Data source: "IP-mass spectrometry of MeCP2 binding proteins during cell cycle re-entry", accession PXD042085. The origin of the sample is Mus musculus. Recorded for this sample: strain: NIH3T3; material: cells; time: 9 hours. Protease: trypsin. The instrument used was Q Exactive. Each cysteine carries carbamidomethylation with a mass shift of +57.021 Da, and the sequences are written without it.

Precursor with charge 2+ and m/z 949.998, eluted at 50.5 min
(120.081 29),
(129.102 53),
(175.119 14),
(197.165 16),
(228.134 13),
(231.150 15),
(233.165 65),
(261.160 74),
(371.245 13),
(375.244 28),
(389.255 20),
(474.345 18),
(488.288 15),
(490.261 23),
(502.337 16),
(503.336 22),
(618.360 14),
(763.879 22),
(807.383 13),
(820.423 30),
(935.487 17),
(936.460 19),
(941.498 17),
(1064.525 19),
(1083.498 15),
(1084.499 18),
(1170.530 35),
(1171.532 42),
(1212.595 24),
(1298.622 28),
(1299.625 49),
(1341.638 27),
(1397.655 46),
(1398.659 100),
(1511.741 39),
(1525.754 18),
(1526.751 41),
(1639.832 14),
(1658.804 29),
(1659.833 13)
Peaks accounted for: 120.081 imm F; 175.119 y1; 228.134 internal-IGG; 371.245 b3-H2O; 389.255 b3; 474.345 a4; 490.261 y4; 502.337 b4; 807.383 y7; 1083.498 y9; 1084.499 y9 isotope; 1170.530 y10; 1171.532 y10 isotope; 1397.655 y13
Rank 1: KLFIGGLSFETTDDSLR (90%)
PTMs: none
Formula: C85H135N21O28
Calculated mass: 1897.9785 Da
Bond coverage: 7 of 16
Residues whose order the peaks leave open: K1-F3, G5-L7, F9-E10, T11-D13, D14-L16